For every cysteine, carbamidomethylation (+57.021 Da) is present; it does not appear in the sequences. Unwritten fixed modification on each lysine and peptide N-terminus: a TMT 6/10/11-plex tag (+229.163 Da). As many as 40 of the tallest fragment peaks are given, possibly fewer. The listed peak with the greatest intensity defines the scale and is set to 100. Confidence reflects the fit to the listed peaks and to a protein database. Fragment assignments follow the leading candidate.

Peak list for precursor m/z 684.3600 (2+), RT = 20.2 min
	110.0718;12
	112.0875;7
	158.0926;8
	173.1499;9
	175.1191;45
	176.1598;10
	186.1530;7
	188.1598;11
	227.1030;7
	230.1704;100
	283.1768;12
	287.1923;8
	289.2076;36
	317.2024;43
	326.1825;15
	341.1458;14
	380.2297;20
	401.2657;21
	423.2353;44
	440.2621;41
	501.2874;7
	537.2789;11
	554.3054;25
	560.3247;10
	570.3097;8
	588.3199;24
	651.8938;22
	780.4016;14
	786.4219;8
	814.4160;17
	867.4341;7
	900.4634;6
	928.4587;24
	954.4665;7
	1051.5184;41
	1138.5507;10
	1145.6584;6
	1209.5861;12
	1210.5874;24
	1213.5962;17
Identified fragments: 175.1191 -> y1+ +R | 440.2621 -> y4+ +PPA | 554.3054 -> y5+ +N | 780.4016 -> y7+ +PE | 867.4341 -> y8+ +S | 954.4665 -> y9+ +S | 1051.5184 -> y10+ +P | 317.2024 -> b1+ +S | 501.2874 -> b3+ +PS | 588.3199 -> b4+ +S | 814.4160 -> b6+ +PE | 928.4587 -> b7+ +N | 158.0926 -> y1-NH3+ | 326.1825 -> y3-NH3+ | 423.2353 -> y4-NH3+ | 537.2789 -> y5-NH3+ | 570.3097 -> b4-H2O+ | 289.2076 -> a1+ | 560.3247 -> a4+ | 786.4219 -> a6+ | 900.4634 -> a7+ | 227.1030 -> int PE | 341.1458 -> int PEN | 112.0875 -> imm. R-NH3 | 230.1704 -> whole tag
Best candidate: SPSSPENPPAR
Chance of being right: 0.99
Molecular formula: C55[13C]4H95N16[15N]O20 | Matched intensity: 74% | Source protein: Ankyrin repeat and SOCS box protein 2 (Asb2, Q8K0L0) | Residues: 70-80 | Protein's organism: Mus musculus | Observed mass: 1366.705 Da | Order not fixed by the main ion series: P5-E6, P8-A10

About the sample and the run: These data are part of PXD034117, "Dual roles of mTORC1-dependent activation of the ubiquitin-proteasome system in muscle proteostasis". The origin of the sample is Mus musculus. The sample: material: skeletal muscle. The proteins were cleaved with trypsin. Which instrument? Q Exactive HF.